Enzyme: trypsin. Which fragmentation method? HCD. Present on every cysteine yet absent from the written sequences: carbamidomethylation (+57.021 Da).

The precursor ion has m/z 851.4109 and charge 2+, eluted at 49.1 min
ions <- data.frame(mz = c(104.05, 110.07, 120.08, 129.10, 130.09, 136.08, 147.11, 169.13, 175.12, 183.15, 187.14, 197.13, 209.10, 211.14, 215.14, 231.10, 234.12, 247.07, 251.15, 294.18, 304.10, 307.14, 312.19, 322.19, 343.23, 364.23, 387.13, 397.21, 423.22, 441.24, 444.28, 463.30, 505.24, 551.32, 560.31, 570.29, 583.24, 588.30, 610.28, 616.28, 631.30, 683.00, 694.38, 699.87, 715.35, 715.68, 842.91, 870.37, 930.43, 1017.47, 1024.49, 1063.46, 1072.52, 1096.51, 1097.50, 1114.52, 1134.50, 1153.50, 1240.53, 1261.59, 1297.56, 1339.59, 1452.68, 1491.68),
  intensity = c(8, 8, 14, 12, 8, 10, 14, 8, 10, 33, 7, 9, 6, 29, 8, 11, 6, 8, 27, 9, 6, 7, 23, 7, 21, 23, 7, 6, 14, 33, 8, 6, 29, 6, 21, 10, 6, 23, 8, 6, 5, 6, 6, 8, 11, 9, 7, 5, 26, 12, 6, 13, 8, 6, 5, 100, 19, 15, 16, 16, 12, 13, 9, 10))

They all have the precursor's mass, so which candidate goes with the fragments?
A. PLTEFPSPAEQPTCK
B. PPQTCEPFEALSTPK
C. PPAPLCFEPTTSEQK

A, sequence PLTEFPSPAEQPTCK. b and y ions matched to peaks: 13 for A, 1 for B and 1 for C.

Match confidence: confident
Identified fragments:
147.11 → y1
307.14 → y2
505.24 → y4
930.43 → y8
1017.47 → y9
1114.52 → y10
1261.59 → y11
631.30 → y11++
1491.68 → y13
211.14 → b2
312.19 → b3
441.24 → b4
588.30 → b5
129.10 → y1-H2O
130.09 → y1-NH3
616.28 → y5-NH3
1096.51 → y10-H2O
1097.50 → y10-NH3
294.18 → b3-H2O
423.22 → b4-H2O
570.29 → b5-H2O
183.15 → a2
560.31 → a5
842.91 → parent-NH3++
187.14 → int. LT-CO
197.13 → int. LT-H2O
215.14 → int. LT
231.10 → int. TE
610.28 → int. PSPAEQ
120.08 → immonium F